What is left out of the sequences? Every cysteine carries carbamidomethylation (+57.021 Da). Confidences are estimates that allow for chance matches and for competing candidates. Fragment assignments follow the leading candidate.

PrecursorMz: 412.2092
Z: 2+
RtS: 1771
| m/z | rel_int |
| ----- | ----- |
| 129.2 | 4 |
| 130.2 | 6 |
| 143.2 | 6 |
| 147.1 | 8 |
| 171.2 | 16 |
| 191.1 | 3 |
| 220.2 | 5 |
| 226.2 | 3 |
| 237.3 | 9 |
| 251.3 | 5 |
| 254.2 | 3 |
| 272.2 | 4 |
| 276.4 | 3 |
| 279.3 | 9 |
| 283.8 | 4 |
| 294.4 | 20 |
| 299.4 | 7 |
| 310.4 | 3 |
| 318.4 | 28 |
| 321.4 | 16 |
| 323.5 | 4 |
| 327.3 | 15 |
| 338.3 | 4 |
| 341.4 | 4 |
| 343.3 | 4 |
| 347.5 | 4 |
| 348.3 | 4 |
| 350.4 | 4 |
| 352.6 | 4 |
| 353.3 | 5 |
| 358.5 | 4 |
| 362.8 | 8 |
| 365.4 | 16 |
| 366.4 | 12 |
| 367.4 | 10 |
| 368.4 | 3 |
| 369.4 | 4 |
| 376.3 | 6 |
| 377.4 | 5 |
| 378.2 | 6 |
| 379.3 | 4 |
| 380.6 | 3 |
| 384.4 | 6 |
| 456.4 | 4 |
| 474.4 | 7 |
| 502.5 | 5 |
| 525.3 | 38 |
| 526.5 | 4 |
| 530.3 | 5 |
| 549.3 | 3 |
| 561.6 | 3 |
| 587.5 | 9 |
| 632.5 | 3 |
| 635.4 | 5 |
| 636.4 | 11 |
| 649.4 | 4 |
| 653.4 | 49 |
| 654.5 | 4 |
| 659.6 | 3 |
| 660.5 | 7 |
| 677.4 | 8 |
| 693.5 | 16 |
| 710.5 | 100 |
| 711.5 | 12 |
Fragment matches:
129.2,y1-H2O
130.2,y1-NH3
143.2,a2
147.1,y1
171.2,b2
294.4,y2
299.4,b3
327.3,y5²⁺
365.4,y3
525.3,y4
530.3,b5
636.4,y5-NH3
653.4,y5
654.5,y5 13C
660.5,b6-NH3
677.4,b6
710.5,y6
711.5,y6 13C
Top hit: LGQCAFK - confident, 99%
Theoretical neutral mass: 822.4058 Da
Explained intensity: 55%
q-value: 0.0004
Neutral mass: 822.404 Da
Residues whose order the peaks leave open: none

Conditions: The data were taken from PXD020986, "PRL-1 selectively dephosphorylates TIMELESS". In terms of species, the sample is from Drosophila melanogaster. Experimental condition: strain: S2; material: cells, immunoprecipitated gel band. Digestion was done with trypsin. Fragmentation was carried out by CID, with LTQ Orbitrap Elite as the instrument. Fragment masses are of low resolution, good to about 0.5 m/z.